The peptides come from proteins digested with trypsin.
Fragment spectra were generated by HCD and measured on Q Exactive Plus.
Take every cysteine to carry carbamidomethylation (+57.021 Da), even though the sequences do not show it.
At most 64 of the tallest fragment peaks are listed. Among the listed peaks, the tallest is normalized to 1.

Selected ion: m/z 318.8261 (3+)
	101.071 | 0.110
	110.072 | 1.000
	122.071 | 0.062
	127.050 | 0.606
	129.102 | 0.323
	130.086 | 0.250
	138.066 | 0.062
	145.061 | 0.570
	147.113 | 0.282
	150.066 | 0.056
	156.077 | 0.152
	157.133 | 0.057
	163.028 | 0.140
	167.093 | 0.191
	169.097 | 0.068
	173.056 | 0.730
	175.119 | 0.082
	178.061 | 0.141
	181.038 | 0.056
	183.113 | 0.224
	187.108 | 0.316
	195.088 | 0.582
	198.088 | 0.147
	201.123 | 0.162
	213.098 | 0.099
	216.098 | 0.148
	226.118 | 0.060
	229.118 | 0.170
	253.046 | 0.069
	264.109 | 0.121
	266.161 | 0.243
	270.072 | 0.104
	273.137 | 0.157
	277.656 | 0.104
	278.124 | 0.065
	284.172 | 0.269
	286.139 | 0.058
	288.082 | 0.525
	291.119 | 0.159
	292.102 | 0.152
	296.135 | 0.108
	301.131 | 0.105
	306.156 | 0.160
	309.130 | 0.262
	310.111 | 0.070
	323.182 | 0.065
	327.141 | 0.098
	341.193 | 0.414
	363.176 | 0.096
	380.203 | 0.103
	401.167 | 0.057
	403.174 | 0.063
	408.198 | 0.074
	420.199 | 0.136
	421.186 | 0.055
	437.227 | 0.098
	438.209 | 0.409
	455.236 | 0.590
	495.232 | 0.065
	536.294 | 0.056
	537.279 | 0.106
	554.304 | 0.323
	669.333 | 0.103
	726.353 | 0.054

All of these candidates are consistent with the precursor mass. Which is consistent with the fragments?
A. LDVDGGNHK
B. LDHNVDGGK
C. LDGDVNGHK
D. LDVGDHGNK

Candidate C.

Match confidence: 99%
Fragment ions:
m/z 147.113: y(1)
m/z 284.172: y(2)
m/z 341.193: y(3)
m/z 455.236: y(4)
m/z 554.304: y(5)
m/z 277.656: y(5)++
m/z 669.333: y(6)
m/z 726.353: y(7)
m/z 229.118: b(2)
m/z 286.139: b(3)
m/z 401.167: b(4)
m/z 129.102: y(1)-H2O
m/z 130.086: y(1)-NH3
m/z 266.161: y(2)-H2O
m/z 323.182: y(3)-H2O
m/z 437.227: y(4)-H2O
m/z 438.209: y(4)-NH3
m/z 537.279: y(5)-NH3
m/z 201.123: a(2)
m/z 288.082: int. DGD
m/z 309.130: int. NGH
m/z 408.198: int. VNGH
m/z 110.072: immonium H